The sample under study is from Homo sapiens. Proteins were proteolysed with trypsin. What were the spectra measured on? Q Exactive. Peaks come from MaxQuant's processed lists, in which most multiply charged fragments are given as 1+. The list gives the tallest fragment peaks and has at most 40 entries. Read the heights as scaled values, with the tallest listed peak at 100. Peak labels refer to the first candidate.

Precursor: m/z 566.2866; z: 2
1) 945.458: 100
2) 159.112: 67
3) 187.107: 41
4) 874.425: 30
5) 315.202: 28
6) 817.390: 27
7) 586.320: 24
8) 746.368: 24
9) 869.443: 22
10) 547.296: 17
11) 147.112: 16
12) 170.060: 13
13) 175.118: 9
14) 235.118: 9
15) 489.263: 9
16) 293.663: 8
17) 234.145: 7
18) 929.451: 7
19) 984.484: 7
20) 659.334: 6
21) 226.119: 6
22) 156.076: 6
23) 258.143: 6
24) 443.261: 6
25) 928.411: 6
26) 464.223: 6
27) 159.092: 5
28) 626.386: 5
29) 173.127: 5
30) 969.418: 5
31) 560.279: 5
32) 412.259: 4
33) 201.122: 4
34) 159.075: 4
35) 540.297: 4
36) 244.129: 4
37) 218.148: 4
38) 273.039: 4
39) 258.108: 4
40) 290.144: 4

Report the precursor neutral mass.
Applying (m/z − 1.00728) × 2 yields 1130.559 Da.

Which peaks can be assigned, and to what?
y1 at 147.112, y2 at 218.148, y3 at 315.202, y5 at 443.261, y7 at 659.334, y8 at 746.368, y10 at 874.425, y11 at 945.458, b2 at 187.107, b3 at 258.143, y2-NH3 at 201.122, y11-H2O^2 at 464.223, a2 at 159.112, AS internal at 159.075, GAP internal at 226.119, EGA internal at 258.108

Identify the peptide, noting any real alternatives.
1. SVAGASSEGAPAK	high